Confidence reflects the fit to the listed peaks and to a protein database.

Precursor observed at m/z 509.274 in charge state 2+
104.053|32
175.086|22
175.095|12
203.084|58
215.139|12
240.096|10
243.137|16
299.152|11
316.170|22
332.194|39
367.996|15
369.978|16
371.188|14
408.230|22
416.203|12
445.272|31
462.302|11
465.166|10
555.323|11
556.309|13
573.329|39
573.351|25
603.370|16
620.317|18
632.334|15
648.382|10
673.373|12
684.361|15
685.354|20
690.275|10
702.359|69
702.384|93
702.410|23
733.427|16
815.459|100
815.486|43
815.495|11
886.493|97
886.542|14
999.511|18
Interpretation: MAIEQINAK
Match confidence: very high, 99%
Mods: none | Cleavages seen: 6 of 8 | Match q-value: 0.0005 | Measured neutral mass: 1016.533 Da | Residues whose order the peaks leave open: N7-K9
Peak assignments:
- imm M, 104.053
- a2, 175.086
- b2, 203.084
- b3, 316.170
- y3, 332.194
- int. IEQ, 371.188
- y7²⁺, 408.230
- y4, 445.272
- y5-NH3, 556.309
- y5, 573.329
- y6-H2O, 684.361
- y6-NH3, 685.354
- y6, 702.384
- y7, 815.459
- y8, 886.493

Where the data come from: Origin (species): Pseudomonas syringae. Experimental condition: material: culture supernatant (secretome); medium: hrp-inducing minimal medium (HIM). Cleavage enzyme: trypsin. The data come from TripleTOF 5600.